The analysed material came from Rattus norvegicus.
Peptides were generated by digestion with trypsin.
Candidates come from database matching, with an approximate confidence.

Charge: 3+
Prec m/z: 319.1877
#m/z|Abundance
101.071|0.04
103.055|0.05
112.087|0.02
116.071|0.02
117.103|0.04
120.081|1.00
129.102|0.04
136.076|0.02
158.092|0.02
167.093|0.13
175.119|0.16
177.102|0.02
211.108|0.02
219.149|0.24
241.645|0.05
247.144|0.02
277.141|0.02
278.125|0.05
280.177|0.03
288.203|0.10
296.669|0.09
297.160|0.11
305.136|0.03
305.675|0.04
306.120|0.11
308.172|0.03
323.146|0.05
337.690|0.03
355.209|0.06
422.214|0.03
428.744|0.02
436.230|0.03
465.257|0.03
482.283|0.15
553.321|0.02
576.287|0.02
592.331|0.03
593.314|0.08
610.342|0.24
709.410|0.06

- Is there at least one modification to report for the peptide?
  Yes, specifically carbamidomethylation on H5.

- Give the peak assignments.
  y(1) +R 175.119; y(2) +I 288.203; y(3) +H[+57.0215] 482.283; y(3)++ 241.645; y(4) +Q 610.342; y(4)++ 305.675; y(5) +V 709.410; y(5)++ 355.209; y(6)++ +F 428.744; b(2) +VF 247.144; y(1)-NH3 158.092; y(3)-NH3 465.257; y(4)-H2O 592.331; y(4)-NH3 593.314; y(4)-NH3++ 297.160; a(2) 219.149; H[+57.0215]I-CO internal 280.177; H[+57.0215]I internal 308.172; QH[+57.0215] internal 323.146; VQH[+57.0215] internal 422.214; QH[+57.0215]I internal 436.230; Q immonium 101.071; R-NH3 immonium 112.087; F immonium 120.081

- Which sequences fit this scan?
  1. VFVQH[+57.0215]IR	90%

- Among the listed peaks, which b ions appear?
  b2.

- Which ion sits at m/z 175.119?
  The ion y(1) gives the peak at m/z 175.119; it corresponds to the last residue (R), charge 1+.

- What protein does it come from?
  Alpha-2u globulin (Mup4l4, F7EMS3), residues 59 to 65.

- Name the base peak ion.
  m/z 120.081, ion F immonium, the immonium ion of phenylalanine.